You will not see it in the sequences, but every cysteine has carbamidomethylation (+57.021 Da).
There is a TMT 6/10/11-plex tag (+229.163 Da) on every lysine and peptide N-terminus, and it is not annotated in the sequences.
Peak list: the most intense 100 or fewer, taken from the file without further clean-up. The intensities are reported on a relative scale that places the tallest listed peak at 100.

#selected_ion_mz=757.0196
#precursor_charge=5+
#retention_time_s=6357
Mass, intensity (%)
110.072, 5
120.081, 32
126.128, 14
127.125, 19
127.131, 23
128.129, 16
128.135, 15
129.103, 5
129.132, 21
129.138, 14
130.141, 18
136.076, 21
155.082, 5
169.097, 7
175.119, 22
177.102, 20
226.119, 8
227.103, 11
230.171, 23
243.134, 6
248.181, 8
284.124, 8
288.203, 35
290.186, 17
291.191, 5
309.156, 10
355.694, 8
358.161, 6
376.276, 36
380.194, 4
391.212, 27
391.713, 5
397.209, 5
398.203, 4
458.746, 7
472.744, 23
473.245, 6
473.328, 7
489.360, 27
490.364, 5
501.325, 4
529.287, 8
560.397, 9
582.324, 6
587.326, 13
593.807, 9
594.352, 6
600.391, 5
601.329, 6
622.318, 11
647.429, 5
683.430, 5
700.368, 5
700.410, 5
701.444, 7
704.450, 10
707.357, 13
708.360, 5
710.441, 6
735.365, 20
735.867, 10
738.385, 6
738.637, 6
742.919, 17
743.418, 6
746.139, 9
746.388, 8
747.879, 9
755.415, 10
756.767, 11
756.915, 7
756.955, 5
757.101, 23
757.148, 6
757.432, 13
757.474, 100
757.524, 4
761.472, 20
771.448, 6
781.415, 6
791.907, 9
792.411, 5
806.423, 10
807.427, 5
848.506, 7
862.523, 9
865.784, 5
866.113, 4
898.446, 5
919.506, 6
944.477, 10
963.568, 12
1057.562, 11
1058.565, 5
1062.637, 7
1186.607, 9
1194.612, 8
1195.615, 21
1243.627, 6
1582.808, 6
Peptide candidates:
  GHGTQAYIEGPELPAGTAIAVLEDVVTTGGSALK (0.99)
PTMs: only the fixed ones; Molecular formula: C162[13C]8H276N40[15N]2O54; Theoretical neutral mass: 3780.0351 Da; Precursor error: +7.0 ppm; Share of listed intensity explained: 48%; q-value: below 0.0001; Measured neutral mass: 3780.062 Da; Order taken from the database: G1-T4, P11-E12, P14-V25
Peaks accounted for: y1+ at 376.276 | y2+ at 489.360 | y3+ at 560.397 | y4+ at 647.429 | y5+ at 704.450 | y6+ at 761.472 | y7+ at 862.523 | y8+ at 963.568 | y9+ at 1062.637 | b4+ at 582.324 | b5++ at 355.694 | b6+ at 781.415 | b6++ at 391.212 | b7+ at 944.477 | b7++ at 472.744 | b8+ at 1057.562 | b8++ at 529.287 | b9+ at 1186.607 | b9++ at 593.807 | b10+ at 1243.627 | b10++ at 622.318 | b12++ at 735.365 | b13+ at 1582.808 | b13++ at 791.907 | internal PAG at 226.119 | internal EGP at 284.124 | internal LED at 358.161 | internal IEGP at 397.209 | internal PAGTA at 398.203 | immonium H at 110.072 | immonium Y at 136.076 | whole tag at 230.171 | tag reporter at 126.128 | tag reporter at 127.125 | tag reporter at 127.131 | tag reporter at 128.129 | tag reporter at 128.135 | tag reporter at 129.132 | tag reporter at 129.138 | tag reporter at 130.141 | b6++ isotope at 391.713 | b7++ isotope at 473.245 | y2+ isotope at 490.364 | b12++ isotope at 735.867 | b13++ isotope at 792.411 | b8+ isotope at 1058.565

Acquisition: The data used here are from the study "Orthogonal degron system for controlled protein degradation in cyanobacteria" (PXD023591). The sample originates from Synechococcus elongatus PCC 7942 = FACHB-805. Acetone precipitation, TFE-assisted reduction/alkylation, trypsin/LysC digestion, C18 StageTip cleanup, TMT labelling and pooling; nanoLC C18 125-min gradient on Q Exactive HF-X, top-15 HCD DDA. The sample: strain: PCC 7942; method: TMT labelling, nanoLC-MS/MS Q Exactive HF-X, HCD DDA; mixed conditions: uninduced, 2 h induced, 4 h induced degron system (3 replicates each). The peptides result from digestion with trypsin.